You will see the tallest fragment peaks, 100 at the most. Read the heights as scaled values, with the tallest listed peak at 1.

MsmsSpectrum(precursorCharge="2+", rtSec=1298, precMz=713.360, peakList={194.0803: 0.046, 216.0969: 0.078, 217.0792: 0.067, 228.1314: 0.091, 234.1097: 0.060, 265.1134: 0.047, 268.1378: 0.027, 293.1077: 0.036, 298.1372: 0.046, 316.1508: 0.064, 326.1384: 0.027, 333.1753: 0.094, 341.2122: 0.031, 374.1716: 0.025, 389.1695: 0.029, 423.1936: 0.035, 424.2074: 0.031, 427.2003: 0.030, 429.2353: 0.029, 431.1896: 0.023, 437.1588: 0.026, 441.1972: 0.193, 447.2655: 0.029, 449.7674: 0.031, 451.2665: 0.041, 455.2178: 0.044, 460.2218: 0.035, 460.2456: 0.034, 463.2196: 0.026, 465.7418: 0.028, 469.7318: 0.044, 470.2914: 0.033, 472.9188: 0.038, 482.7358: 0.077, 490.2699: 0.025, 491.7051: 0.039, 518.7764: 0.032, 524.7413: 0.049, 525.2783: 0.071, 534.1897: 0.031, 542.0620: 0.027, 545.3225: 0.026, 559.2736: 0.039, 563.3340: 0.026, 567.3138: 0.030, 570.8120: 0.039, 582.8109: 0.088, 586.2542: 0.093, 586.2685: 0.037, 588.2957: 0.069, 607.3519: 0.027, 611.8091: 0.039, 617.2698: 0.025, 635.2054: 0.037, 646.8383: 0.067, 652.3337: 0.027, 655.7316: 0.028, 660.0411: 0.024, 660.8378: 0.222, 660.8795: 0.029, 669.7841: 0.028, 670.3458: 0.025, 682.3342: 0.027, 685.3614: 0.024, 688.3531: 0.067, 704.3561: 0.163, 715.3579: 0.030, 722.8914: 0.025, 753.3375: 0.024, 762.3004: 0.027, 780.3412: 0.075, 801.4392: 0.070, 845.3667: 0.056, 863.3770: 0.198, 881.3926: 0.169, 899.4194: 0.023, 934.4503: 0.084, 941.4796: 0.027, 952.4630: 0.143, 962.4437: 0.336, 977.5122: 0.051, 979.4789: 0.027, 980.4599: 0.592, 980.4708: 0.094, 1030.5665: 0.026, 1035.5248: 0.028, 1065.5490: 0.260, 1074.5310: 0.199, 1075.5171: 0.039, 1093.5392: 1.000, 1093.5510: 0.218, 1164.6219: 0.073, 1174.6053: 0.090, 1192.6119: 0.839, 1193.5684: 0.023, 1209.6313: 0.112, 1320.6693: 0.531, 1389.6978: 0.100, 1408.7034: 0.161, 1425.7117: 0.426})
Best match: EYVGHGHTVIVQS - 0.99
Modified residues: none; Bond coverage: 9 of 12; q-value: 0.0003; From protein: Alanine dehydrogenase (CCNA_03689, A0A0H3CC84); Position in protein: 25-37; Taxon: Caulobacter vibrioides; Residues the ladder does not order: E1-Y2, V3-G4, G6-H7
Peak identities:
m/z 216.0969: y2-18
m/z 217.0792: y2-17
m/z 234.1097: y2
m/z 265.1134: a2
m/z 293.1077: b2
m/z 316.1508: y3-17
m/z 333.1753: y3
m/z 374.1716: b3-18
m/z 389.1695: int(GHGH)
m/z 429.2353: y4-17
m/z 431.1896: b4-18
m/z 441.1972: b8^2
m/z 451.2665: int(HTVI)
m/z 545.3225: y5
m/z 567.3138: y11^2
m/z 586.2685: b5
m/z 652.3337: b12-17^2
m/z 660.8378: b12^2
m/z 704.3561: precursor-18^2
m/z 780.3412: b7
m/z 863.3770: b8-18
m/z 881.3926: b8
m/z 952.4630: a9
m/z 962.4437: b9-18
m/z 977.5122: y9
m/z 980.4599: b9
m/z 1065.5490: a10
m/z 1075.5171: b10-18
m/z 1093.5392: b10
m/z 1164.6219: a11
m/z 1174.6053: b11-18
m/z 1192.6119: b11
m/z 1320.6693: b12
m/z 1425.7117: precursor

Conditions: Sampled organism(s): Caulobacter vibrioides NA1000. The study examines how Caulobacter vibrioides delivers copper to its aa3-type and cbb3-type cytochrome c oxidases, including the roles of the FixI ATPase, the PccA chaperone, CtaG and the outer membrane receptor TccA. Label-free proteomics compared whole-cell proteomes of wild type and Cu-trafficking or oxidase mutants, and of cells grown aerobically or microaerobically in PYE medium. The sample: strain: NA1000; material: whole cells. Digestion was done with trypsin. Which instrument? timsTOF Pro.